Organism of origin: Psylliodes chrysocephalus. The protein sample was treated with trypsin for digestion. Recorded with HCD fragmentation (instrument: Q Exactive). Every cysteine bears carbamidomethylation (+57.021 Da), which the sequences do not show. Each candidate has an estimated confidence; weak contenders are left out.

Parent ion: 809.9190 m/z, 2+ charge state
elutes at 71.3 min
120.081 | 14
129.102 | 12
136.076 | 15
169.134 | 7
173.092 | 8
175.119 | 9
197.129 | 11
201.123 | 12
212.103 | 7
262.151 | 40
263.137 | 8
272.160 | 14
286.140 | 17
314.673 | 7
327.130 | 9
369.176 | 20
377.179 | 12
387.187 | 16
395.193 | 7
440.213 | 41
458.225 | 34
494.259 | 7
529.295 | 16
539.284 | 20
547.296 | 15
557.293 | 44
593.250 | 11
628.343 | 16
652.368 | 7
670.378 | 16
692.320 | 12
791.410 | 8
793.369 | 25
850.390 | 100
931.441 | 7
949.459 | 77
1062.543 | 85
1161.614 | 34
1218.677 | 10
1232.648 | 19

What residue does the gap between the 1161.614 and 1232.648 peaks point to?
The spacing comes out at 71.034. That corresponds to alanine (A), residue mass 71.037.

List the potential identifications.
1. DGLTAVIVGTVTDDSR: very high

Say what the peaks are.
175.119	y1
262.151	y2
377.179	y3
593.250	y5
692.320	y6
793.369	y7
850.390	y8
949.459	y9
1062.543	y10
1161.614	y11
1232.648	y12
286.140	b3
387.187	b4
458.225	b5
557.293	b6
670.378	b7
931.441	y9-H2O
369.176	b4-H2O
440.213	b5-H2O
539.284	b6-H2O
652.368	b7-H2O
529.295	a6
173.092	internal TA
201.123	internal TV
272.160	internal GLT

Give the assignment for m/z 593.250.
Ion y5 is the peak at m/z 593.250: the last 5 residues (TDDSR), charge 1+.